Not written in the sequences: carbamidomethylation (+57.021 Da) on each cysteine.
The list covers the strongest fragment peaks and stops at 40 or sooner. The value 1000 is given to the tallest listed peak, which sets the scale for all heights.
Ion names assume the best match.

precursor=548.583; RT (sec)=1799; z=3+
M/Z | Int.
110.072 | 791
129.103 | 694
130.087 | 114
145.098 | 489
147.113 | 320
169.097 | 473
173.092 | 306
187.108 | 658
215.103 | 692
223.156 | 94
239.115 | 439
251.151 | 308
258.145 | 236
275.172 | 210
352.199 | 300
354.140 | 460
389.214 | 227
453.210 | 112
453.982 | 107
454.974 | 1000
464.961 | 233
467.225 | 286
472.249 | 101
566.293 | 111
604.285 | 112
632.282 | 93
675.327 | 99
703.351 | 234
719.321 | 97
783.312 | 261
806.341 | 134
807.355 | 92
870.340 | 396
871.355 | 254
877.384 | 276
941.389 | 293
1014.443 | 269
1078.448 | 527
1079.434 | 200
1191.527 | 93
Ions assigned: 110.072 [immonium H], 129.103 [y1-H2O], 130.087 [y1-NH3], 147.113 [y1], 187.108 [a2], 215.103 [b2], 223.156 [internal HI-CO], 239.115 [internal TH], 251.151 [internal HI], 258.145 [y2-NH3], 275.172 [y2], 352.199 [internal THI], 354.140 [internal DTH], 389.214 [y3], 453.210 [b4], 467.225 [internal DTHI], 472.249 [y4-CH4SO], 566.293 [b5], 632.282 [y5-CH4SO], 703.351 [b6], 783.312 [y6], 870.340 [y7], 877.384 [y8-CH4SO], 941.389 [y8], 1014.443 [y9-CH4SO], 1078.448 [y9], 1191.527 [y10]
Peptide candidates:
1) VDTHIHASSCM[Oxidation]NQK (prob. 0.99)
Intensity explained: 70%; Bonds covered: 9 of 13; From protein: AMP deaminase 2 (AMPD2, Q01433); Residues: 361-374; Organism: Homo sapiens; Residues the ladder does not order: V1-D2, T3-H4, S9-M11

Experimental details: This sample is of Homo sapiens origin. Sample conditions: strain: HEK293T; material: cells; method: Q Exactive, data-dependent MS/MS. The peptides come from proteins digested with trypsin. The data were collected using HCD fragmentation.